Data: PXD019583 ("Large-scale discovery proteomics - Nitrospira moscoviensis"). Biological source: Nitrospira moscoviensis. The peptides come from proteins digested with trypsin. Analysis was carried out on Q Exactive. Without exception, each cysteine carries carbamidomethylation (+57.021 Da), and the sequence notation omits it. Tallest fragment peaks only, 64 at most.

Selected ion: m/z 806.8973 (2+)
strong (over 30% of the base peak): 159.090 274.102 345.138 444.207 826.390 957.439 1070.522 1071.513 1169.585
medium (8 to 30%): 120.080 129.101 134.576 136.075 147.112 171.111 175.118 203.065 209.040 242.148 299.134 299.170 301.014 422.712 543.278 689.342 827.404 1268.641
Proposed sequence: SDAAVVLMHMQGTPR, near certain, 99%
Elemental formula: C67H113N21O21S2 | Mass error: -3.8 ppm | Share of listed intensity explained: 71% | Bond coverage: 9 of 14 | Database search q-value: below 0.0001 | Protein match: Dihydropteroate synthase (folP, A0A0K2GB58) | Location: 145-159 | Protein's organism: Nitrospira moscoviensis | Neutral mass: 1611.780 Da | Stretches of unproven order: S1-D2, M10-P14
Annotated peaks: 175.118: y1, 689.342: y6, 826.390: y7, 957.439: y8, 1070.522: y9, 1169.585: y10, 1268.641: y11, 203.065: b2, 274.102: b3, 345.138: b4, 444.207: b5, 543.278: b6, 171.111: internal AV, 242.148: internal AAV